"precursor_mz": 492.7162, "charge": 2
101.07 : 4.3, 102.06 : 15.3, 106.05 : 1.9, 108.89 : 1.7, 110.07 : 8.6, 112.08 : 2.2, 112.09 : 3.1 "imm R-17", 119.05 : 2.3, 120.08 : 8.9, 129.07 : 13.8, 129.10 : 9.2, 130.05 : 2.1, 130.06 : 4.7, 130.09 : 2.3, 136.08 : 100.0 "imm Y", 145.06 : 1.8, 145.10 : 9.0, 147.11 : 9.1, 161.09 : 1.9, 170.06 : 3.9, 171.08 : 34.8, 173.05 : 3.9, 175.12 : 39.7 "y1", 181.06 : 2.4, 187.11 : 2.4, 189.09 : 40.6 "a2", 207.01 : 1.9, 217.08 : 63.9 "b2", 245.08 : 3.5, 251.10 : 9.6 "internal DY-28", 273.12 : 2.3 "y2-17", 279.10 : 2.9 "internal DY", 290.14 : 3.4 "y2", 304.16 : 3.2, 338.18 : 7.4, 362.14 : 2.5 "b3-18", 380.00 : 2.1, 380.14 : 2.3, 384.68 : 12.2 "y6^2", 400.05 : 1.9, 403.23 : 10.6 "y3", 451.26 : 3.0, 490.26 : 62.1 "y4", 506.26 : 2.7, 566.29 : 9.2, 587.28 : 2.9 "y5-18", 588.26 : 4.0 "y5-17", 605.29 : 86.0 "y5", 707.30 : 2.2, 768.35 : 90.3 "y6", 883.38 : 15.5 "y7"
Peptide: TDYN(+0.98)SLDR
Certainty: 99%
Mass error: -1.8 ppm
Bond coverage: 7 of 7
From protein: Transmembrane protein 168 (TMEM168, Q9H0V1)
Protein positions: 335-342
Observed mass: 983.418 Da
Order not shown by the fragments: none

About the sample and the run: This sample is of Homo sapiens origin. Recorded for this sample: material: colorectal tissue, microdissected cells (FFPE); clinical group: adenoma. Proteins were proteolysed with trypsin. MS/MS fragmentation: HCD.